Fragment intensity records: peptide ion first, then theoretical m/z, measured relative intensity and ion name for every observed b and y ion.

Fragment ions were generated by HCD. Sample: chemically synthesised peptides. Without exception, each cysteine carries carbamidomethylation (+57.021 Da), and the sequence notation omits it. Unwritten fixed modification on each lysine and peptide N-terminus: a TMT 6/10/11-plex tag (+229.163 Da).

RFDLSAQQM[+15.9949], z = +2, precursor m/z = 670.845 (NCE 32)
[166.053, 300] [y1]
[294.112, 130] [y2]
[381.229, 30] [b4++]
[386.271, 80] [b1]
[422.170, 30] [y3]
[424.745, 140] [b5++]
[460.264, 200] [b6++]
[493.208, 20] [y4]
[524.293, 959] [b7++]
[588.322, 999] [b8++]
[648.367, 549] [b3]
[693.324, 30] [y6]
[761.451, 110] [b4]
[848.483, 160] [b5]
[919.520, 380] [b6]
[1047.578, 689] [b7]
[1175.637, 140] [b8]

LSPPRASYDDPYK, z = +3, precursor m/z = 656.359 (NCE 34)
[318.700, 30] [y3++]
[343.254, 90] [b1]
[376.276, 140] [y1]
[390.750, 40] [b5++]
[430.286, 90] [b2]
[539.339, 50] [y2]
[551.316, 10] [b8++]
[608.830, 340] [b9++]
[636.392, 709] [y3]
[666.343, 999] [b10++]
[751.419, 80] [y4]
[769.396, 30] [y11++]
[812.912, 40] [y12++]
[866.446, 20] [y5]
[1331.679, 20] [b10]

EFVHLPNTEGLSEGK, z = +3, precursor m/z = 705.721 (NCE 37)
[325.190, 10] [y4++]
[359.213, 100] [b1]
[371.708, 490] [b4++]
[376.276, 90] [y1]
[428.250, 90] [b5++]
[433.297, 420] [y2]
[476.776, 10] [b6++]
[506.281, 320] [b2]
[533.798, 60] [b7++]
[562.340, 240] [y3]
[605.350, 999] [b3]
[630.835, 50] [y10++]
[648.843, 40] [b9++]
[649.372, 659] [y4]
[677.354, 90] [b10++]
[733.896, 10] [b11++]
[742.409, 889] [b4]
[762.456, 120] [y5]
[819.477, 420] [y6]
[855.493, 390] [b5]
[948.520, 150] [y7]
[1049.568, 120] [y8]
[1163.611, 60] [y9]
[1260.663, 120] [y10]

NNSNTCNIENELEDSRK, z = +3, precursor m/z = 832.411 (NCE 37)
[266.692, 30] [y2++]
[310.208, 619] [y3++]
[344.213, 390] [b1]
[367.722, 60] [y4++]
[376.276, 999] [y1]
[458.256, 370] [b2]
[488.785, 70] [y6++]
[532.377, 20] [y2]
[545.288, 330] [b3]
[553.306, 30] [y7++]
[610.328, 60] [y8++]
[619.409, 639] [y3]
[659.331, 589] [b4]
[674.849, 30] [y9++]
[731.391, 20] [y10++]
[734.436, 110] [y4]
[760.379, 320] [b5]
[788.412, 30] [y11++]
[863.478, 50] [y5]
[868.428, 20] [y12++]
[920.409, 200] [b6]
[976.562, 120] [y6]
[1034.452, 440] [b7]
[1105.605, 60] [y7]
[1147.536, 60] [b8]
[1219.648, 110] [y8]
[1276.579, 40] [b9]
[1348.691, 110] [y9]
[1390.622, 20] [b10]
[1461.775, 40] [y10]
[1735.848, 20] [y12]

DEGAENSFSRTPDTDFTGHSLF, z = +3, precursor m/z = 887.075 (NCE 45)
[166.086, 60] [y1]
[279.170, 20] [y2]
[345.197, 619] [b1]
[474.240, 280] [b2]
[503.261, 60] [y4]
[531.261, 340] [b3]
[602.298, 490] [b4]
[661.812, 210] [b10++]
[712.336, 60] [b11++]
[731.341, 480] [b5]
[818.376, 549] [b13++]
[845.384, 260] [b6]
[868.900, 60] [b14++]
[926.413, 999] [b15++]
[932.416, 200] [b7]
[999.948, 80] [b16++]
[1050.471, 30] [b17++]
[1078.982, 70] [b18++]
[1079.484, 150] [b8]
[1166.516, 60] [b9]

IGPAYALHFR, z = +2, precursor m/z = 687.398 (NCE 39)
[175.119, 689] [y1]
[322.187, 260] [y2]
[343.254, 749] [b1]
[400.276, 829] [b2]
[459.246, 170] [y3]
[516.275, 40] [y9++]
[526.808, 150] [b8++]
[568.366, 280] [b4]
[572.330, 90] [y4]
[600.342, 60] [b9++]
[643.367, 140] [y5]
[731.429, 380] [b5]
[802.466, 729] [b6]
[806.431, 140] [y6]
[877.468, 90] [y7]
[915.550, 729] [b7]
[974.521, 340] [y8]
[1031.542, 999] [y9]
[1052.609, 70] [b8]
[1199.677, 150] [b9]

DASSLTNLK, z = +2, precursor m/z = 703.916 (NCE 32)
[345.197, 719] [b1]
[376.276, 999] [y1]
[416.234, 390] [b2]
[489.360, 290] [y2]
[503.266, 320] [b3]
[590.298, 460] [b4]
[603.403, 350] [y3]
[703.382, 460] [b5]
[804.430, 300] [b6]
[817.534, 250] [y5]
[904.567, 290] [y6]
[918.473, 539] [b7]
[991.599, 350] [y7]
[1031.557, 509] [b8]
[1062.636, 480] [y8]